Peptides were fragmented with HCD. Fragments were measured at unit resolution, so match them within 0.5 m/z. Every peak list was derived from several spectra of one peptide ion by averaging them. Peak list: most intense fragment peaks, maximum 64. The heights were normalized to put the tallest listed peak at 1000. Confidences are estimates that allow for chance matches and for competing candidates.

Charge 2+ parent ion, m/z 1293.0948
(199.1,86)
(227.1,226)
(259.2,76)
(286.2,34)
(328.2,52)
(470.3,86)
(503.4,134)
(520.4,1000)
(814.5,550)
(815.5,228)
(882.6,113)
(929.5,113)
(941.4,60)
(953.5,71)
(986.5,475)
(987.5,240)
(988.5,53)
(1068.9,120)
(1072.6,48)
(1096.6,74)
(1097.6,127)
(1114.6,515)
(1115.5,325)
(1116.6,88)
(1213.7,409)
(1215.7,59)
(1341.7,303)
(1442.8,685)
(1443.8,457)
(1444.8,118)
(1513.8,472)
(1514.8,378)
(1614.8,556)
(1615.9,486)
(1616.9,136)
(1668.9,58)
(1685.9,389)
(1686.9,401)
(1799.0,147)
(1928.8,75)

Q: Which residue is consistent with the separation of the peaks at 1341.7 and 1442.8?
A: Measured gap 101.1 versus residue mass 101.0: a match to threonine (T).

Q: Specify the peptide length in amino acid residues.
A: 24 residues in total.

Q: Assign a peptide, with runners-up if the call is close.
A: AGDSTPEELATATQVQGDYMPFTR, firm

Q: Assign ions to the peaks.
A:
m/z 520.4: y4
m/z 1442.8: y12
m/z 1614.8: y14
m/z 814.5: y6
m/z 1114.6: y9
m/z 1615.9: y14 M+1
m/z 986.5: y8
m/z 1513.8: y13
m/z 1443.8: y12 M+1
m/z 1213.7: y10
m/z 1686.9: y15 M+1
m/z 1685.9: y15
m/z 1514.8: y13 M+1
m/z 1115.5: y9 M+1
m/z 1341.7: y11
m/z 987.5: y8 M+1
m/z 815.5: y6 M+1
m/z 227.1: b3-NH3
m/z 1799.0: y16
m/z 503.4: y4-NH3
m/z 1097.6: y9-NH3
m/z 1068.9: y19-H2O 2+
m/z 929.5: y7
m/z 882.6: b9-H2O
m/z 259.2: y2-NH3
m/z 1096.6: y9-H2O
m/z 953.5: b10-H2O
m/z 1668.9: y15-NH3
m/z 1072.6: b11